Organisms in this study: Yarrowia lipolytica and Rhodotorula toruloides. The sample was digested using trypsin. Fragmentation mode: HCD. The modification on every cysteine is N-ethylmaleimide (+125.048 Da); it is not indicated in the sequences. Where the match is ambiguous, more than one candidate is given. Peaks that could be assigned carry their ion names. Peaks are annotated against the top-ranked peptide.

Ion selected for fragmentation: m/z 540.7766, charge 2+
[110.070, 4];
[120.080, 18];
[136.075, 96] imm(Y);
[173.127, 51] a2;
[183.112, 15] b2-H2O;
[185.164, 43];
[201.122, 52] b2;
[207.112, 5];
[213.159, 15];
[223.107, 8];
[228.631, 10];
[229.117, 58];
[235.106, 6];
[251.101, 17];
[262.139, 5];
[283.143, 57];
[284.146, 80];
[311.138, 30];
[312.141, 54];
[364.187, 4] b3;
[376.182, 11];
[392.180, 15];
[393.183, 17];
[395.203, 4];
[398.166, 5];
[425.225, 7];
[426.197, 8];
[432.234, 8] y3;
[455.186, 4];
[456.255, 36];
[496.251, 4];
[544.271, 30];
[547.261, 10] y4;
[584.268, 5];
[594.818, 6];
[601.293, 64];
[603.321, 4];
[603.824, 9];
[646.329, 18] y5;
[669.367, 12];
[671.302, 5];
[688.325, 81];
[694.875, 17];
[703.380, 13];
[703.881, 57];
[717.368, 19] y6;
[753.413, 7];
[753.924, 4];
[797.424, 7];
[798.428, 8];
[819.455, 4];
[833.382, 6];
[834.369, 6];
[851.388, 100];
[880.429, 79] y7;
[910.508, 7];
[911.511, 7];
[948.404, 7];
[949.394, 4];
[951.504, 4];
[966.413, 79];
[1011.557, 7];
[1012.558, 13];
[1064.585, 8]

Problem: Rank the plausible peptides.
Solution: TVYAVDWAR [firm]
Likely also present: LVSLGHTLQGGVPSPR (3+, m/z 539.97): b2 213.159, y4 456.255, y7 669.367, y8 797.424, y9 910.508, y10 1011.557